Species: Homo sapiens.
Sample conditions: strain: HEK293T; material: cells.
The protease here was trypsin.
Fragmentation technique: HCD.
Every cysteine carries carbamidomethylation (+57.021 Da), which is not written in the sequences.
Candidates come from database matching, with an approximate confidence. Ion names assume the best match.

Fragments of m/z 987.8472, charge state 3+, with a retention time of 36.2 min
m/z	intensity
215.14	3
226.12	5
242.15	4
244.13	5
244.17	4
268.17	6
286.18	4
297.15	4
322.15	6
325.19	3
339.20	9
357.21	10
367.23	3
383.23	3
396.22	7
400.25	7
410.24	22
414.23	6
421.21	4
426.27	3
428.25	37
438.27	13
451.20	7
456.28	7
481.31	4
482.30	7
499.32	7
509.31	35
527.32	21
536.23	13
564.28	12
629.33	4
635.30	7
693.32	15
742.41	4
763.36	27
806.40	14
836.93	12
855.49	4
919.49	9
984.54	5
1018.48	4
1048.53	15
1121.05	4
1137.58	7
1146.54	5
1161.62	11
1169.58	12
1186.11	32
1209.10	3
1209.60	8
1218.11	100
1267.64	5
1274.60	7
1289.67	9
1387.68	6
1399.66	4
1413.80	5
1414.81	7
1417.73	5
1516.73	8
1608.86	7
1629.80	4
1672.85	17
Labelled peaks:
1218.11 y21(2+)
428.25 b5
509.31 b6-H2O
1186.11 y21-CH4SO(2+)
410.24 b5-H2O
527.32 b6
1672.85 b17
693.32 y5
1048.53 y8
806.40 y6
536.23 internal PPPED
564.28 y4
1169.58 y20(2+)
836.93 y14(2+)
1161.62 b12
357.21 b4
339.20 b4-H2O
919.49 y7
1289.67 b13
1209.60 y21-NH3(2+)
1608.86 y14-CH4SO
635.30 internal PPPEDV
499.32 a6
451.20 y3
1137.58 y20-CH4SO(2+)
400.25 a5
268.17 internal AVP
322.15 y2
226.12 b3-H2O
1417.73 y11
244.13 b3
1267.64 y22(2+)
984.54 y8-CH4SO
286.18 internal ATL
629.33 y5-CH4SO
421.21 internal PPPE
742.41 y6-CH4SO
855.49 y7-CH4SO
242.15 internal QL
1121.05 y19(2+)
325.19 internal VQP
215.14 internal TL
1209.10 y21-H2O(2+)
Call: AATLAVPPPEDVQPSAQQLELLELEM(+15.99)R (99%)
Mods: oxidation on M26
Mass error: +1.1 ppm
Explained intensity: 79%
Bonds covered: 17 of 26
Organism: Homo sapiens
Precursor neutral mass: 2960.520 Da